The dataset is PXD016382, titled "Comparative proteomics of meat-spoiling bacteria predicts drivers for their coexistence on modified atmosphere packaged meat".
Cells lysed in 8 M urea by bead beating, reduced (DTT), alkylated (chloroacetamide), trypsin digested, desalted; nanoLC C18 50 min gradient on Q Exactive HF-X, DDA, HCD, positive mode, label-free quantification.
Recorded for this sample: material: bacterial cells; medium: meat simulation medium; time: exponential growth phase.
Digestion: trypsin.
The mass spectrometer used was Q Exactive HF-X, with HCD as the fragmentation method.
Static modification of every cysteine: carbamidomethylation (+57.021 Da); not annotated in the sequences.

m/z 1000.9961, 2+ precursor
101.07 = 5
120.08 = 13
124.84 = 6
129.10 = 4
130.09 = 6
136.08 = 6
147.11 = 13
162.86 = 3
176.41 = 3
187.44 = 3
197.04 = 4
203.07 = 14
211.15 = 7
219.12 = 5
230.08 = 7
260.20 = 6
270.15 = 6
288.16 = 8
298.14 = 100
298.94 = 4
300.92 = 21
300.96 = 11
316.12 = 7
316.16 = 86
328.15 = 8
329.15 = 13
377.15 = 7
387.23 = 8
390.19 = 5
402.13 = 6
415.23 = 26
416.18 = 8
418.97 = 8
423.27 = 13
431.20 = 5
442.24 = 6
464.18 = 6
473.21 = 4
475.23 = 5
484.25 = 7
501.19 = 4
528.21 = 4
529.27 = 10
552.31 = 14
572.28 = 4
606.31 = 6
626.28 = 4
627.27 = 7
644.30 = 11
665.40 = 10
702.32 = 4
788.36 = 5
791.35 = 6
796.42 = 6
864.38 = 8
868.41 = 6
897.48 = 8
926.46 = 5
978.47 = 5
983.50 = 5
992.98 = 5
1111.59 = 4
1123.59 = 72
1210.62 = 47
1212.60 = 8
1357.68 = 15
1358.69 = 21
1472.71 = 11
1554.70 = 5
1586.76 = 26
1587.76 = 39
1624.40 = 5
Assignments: 147.11 [y1], 260.20 [y2], 423.27 [y3], 552.31 [y4], 665.40 [y5], 897.48 [y7], 1123.59 [y9], 1210.62 [y10], 1357.68 [y11], 1472.71 [y12], 1586.76 [y13], 203.07 [b2], 316.16 [b3], 415.23 [b4], 529.27 [b5], 644.30 [b6], 791.35 [b7], 129.10 [y1-H2O], 130.09 [y1-NH3], 298.14 [b3-H2O], 626.28 [b6-H2O], 627.27 [b6-NH3], 288.16 [a3], 387.23 [a4], 230.08 [internal-ND], 328.15 [internal-PET], 329.15 [internal-VND], 377.15 [internal-NDF], 442.24 [internal-LVND], 464.18 [internal-NDFS], 475.23 [internal-ETML], 572.28 [internal-PETML], 120.08 [immonium F], 136.08 [immonium Y], 1358.69 [y11 isotope], 1587.76 [y13 isotope]
Peptide call: DSLVNDFSPETMLEYIK
Confidence: 0.99
Modifications: none; Calculated monoisotopic mass: 1999.9449 Da; Share of listed intensity explained: 76%; Cleavages seen: 13 of 16; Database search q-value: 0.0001; Protein match: DUF2479 domain-containing protein (CNY62_01450, A0A1D2KT36); Protein positions: 122-138; Organism: Brochothrix thermosphacta; Neutral mass: 1999.978 Da